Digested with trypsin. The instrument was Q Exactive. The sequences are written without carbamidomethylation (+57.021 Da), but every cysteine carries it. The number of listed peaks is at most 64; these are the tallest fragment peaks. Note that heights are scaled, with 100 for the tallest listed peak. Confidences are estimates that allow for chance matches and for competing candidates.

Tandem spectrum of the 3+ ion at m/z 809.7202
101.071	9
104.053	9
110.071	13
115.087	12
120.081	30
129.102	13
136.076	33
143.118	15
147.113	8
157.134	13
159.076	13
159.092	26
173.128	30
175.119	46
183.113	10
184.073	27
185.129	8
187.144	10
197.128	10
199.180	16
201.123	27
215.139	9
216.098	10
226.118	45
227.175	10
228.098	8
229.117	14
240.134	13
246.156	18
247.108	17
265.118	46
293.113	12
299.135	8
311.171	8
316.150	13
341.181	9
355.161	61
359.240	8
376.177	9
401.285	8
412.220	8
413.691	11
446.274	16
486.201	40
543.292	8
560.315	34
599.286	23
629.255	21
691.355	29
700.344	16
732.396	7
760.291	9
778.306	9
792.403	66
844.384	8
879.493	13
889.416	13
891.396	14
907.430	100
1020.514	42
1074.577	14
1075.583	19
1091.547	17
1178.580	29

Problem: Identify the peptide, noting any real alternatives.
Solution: EYPQEMISTGISAIDTMNSIAR
How sure: 0.99
Competing matches: -

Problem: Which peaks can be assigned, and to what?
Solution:
- 101.071: immonium Q
- 104.053: immonium M
- 136.076: immonium Y
- 157.134: int AI-CO
- 159.076: int TG
- 173.128: int IS-CO
- 175.119: y1
- 183.113: int IS-H2O
- 185.129: int AI
- 201.123: int IS
- 226.118: int PQ
- 229.117: int ID
- 246.156: y2
- 265.118: a2
- 293.113: b2
- 355.161: int PQE
- 359.240: y3
- 446.274: y4
- 486.201: int PQEM
- 543.292: y5-NH3
- 560.315: y5
- 599.286: int PQEMI
- 629.255: b5-H2O
- 691.355: y6
- 760.291: b6-H2O
- 778.306: b6
- 792.403: y7
- 889.416: y8-H2O
- 891.396: b7
- 907.430: y8
- 1020.514: y9
- 1091.547: y10
- 1178.580: y11

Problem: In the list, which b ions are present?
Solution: b2, b6 and b7.